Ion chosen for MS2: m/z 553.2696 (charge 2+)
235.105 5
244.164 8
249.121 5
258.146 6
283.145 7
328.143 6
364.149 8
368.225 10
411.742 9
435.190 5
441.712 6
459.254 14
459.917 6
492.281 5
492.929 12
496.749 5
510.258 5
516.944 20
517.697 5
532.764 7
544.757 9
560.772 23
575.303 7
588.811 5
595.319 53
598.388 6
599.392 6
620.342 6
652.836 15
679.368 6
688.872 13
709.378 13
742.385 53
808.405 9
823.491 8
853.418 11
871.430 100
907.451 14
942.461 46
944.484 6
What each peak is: 595.319 y5 | 742.385 y6 | 871.430 y7 | 942.461 y8 | 235.105 b2 | 364.149 b3 | 853.418 y7-18 | 544.757 p-17^2 | 258.146 internal GTV
Sequence: YAEFGTVYR
Match confidence: 0.99
Molecular formula: C52H72N12O15
Backbone bonds with an ion: 4 of 8
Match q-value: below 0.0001

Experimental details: Origin (species): Flavobacterium johnsoniae. Recorded for this sample: medium: CYE medium. The digestion used trypsin. Mass spectrometer: timsTOF Pro.